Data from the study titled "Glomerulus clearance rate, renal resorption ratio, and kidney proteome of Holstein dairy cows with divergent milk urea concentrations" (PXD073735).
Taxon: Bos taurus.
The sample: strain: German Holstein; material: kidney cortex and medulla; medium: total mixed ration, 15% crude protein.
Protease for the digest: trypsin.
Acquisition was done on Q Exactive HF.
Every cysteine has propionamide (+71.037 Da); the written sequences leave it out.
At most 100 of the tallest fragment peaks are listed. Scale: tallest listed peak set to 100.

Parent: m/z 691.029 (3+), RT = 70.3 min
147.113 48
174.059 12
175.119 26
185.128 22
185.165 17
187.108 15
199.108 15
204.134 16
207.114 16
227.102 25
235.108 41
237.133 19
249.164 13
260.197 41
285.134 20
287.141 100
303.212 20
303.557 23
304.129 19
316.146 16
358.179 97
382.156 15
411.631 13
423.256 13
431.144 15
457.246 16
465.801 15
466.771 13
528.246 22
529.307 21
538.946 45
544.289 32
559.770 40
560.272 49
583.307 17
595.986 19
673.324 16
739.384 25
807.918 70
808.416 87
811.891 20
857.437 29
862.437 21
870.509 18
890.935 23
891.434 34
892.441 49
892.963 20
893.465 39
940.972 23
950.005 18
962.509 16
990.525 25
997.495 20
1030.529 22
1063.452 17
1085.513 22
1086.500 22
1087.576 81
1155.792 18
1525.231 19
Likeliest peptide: (+42.01)-MIAVHFDKPGGPENLYLK
Confidence in the match: very high, 99%
Calculated monoisotopic mass: 2070.0608 Da
Matched intensity: 43%
Backbone bonds with an ion: 10 of 17
From protein: Tumor protein p53 inducible protein 3 (TP53I3, Q0VC75)
Location: 1-18
Taxon: Bos taurus
Precursor neutral mass: 2070.065 Da
Residues whose order the peaks leave open: F6-K8, G10-L15
Fragment annotation:
m/z 147.113: y1
m/z 174.059: b1
m/z 260.197: y2
m/z 287.141: b2
m/z 358.179: b3
m/z 423.256: y3
m/z 457.246: b4
m/z 544.289: y10^2+
m/z 739.384: y13^2+
m/z 807.918: y14^2+
m/z 808.416: y14^2+ isotope
m/z 857.437: y15^2+
m/z 892.963: y16^2+
m/z 893.465: y16^2+ isotope
m/z 990.525: y9
m/z 1087.576: y10